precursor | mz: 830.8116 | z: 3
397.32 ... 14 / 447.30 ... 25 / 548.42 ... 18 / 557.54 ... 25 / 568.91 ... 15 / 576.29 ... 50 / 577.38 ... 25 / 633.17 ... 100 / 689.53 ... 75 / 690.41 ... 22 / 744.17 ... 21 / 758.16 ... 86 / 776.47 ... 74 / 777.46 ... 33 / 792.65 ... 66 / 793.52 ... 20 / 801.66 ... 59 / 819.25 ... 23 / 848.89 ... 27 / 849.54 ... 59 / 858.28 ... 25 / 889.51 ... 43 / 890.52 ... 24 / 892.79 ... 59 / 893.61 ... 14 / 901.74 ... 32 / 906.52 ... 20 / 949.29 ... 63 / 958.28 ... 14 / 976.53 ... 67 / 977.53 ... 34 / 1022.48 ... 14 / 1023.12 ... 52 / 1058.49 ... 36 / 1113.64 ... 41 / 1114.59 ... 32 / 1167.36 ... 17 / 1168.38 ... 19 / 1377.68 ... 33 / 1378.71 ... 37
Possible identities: {"(tmt)-AQHNLLTEQIHSLSIEAK(tmt)": 0.99}
Chemical formula: C104[13C]8H186N28[15N]2O33
Calculated monoisotopic mass: 2489.4008 Da
Matched intensity: 75%
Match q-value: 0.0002
Precursor neutral mass: 2489.413 Da
Peaks accounted for:
397.32 ... 14 "b_5 2+" / 447.30 ... 25 "y_2" / 548.42 ... 18 "b_3-H2O or y_8-H2O 2+" / 557.54 ... 25 "y_8 2+" / 568.91 ... 15 "b_8 2+" / 576.29 ... 50 "y_3" / 577.38 ... 25 "y_3 13C" / 633.17 ... 100 "b_9 2+" / 689.53 ... 75 "b_10 2+ or y_4" / 690.41 ... 22 "?" / 744.17 ... 21 "?" / 758.16 ... 86 "b_11 2+" / 776.47 ... 74 "y_5" / 777.46 ... 33 "y_5 13C" / 792.65 ... 66 "b_12-H2O 2+ or y_12 2+" / 793.52 ... 20 "?" / 801.66 ... 59 "b_12 2+" / 819.25 ... 23 "?" / 848.89 ... 27 "?" / 849.54 ... 59 "y_13 2+" / 858.28 ... 25 "b_13 2+" / 889.51 ... 43 "y_6" / 890.52 ... 24 "y_6 13C" / 892.79 ... 59 "?" / 893.61 ... 14 "?" / 901.74 ... 32 "b_14 2+" / 906.52 ... 20 "b_6" / 949.29 ... 63 "?" / 958.28 ... 14 "b_15 2+" / 976.53 ... 67 "y_7" / 977.53 ... 34 "y_7 13C" / 1022.48 ... 14 "b_16 2+ or y_16-H2O 2+" / 1023.12 ... 52 "?" / 1058.49 ... 36 "b_17 2+" / 1113.64 ... 41 "y_8" / 1114.59 ... 32 "y_8 13C" / 1167.36 ... 17 "?" / 1168.38 ... 19 "?" / 1377.68 ... 33 "b_10" / 1378.71 ... 37 "?"

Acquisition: Taxon: Mus musculus. Enzyme used for proteolysis: trypsin. Instrument: LTQ Orbitrap Velos (fragmentation by CID). Fragment tolerance: 0.5 m/z.